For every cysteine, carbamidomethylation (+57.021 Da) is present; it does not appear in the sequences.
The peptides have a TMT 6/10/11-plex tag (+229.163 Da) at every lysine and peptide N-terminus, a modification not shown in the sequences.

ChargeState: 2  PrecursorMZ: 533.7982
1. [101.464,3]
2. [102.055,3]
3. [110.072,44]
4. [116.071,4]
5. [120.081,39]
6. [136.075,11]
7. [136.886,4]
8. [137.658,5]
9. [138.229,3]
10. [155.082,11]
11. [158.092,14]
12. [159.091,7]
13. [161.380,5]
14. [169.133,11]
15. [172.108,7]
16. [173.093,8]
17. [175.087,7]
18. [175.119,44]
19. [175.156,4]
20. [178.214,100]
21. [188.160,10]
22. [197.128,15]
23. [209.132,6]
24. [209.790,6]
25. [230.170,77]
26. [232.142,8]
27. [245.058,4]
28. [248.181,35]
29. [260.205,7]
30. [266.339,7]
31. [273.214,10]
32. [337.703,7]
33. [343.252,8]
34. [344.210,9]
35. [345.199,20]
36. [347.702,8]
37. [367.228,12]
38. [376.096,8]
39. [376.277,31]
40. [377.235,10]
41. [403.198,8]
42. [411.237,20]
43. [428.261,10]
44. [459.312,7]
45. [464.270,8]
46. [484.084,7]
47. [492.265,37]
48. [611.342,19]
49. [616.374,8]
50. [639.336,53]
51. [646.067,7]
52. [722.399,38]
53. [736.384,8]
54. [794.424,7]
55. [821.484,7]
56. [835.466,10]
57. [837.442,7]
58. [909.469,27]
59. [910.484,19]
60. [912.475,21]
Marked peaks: {"y1": 175.119, "y2": 232.142, "y4": 428.261, "y6": 722.399, "b1": 345.199, "b2": 492.265, "b3": 639.336, "b4": 736.384, "b5": 835.466, "y1-NH3": 158.092, "y4-NH3": 411.237, "a2": 464.270, "a3": 611.342, "immonium F": 120.081, "whole tag": 230.170}
Interpretation: DFFPVGR
Confidence: 99%
Calculated mass: 1065.5810 Da
Precursor error: +0.8 ppm
Share of listed intensity explained: 42%
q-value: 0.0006
Protein: Quinone oxidoreductase-like protein 1 (Cryzl1, Q921W4)
Residues: 58-64
Protein's organism: Mus musculus
Precursor neutral mass: 1065.582 Da
Residues whose order the peaks leave open: none

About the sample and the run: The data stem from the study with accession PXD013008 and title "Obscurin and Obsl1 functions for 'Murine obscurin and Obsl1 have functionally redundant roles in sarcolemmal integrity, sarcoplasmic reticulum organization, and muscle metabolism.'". Taxonomy: Mus musculus. Sample details: run type: fraction series; material: soleus muscle. Proteins were subjected to digestion with trypsin. The fragmentation method was HCD, and the measurements were made on LTQ Orbitrap Elite.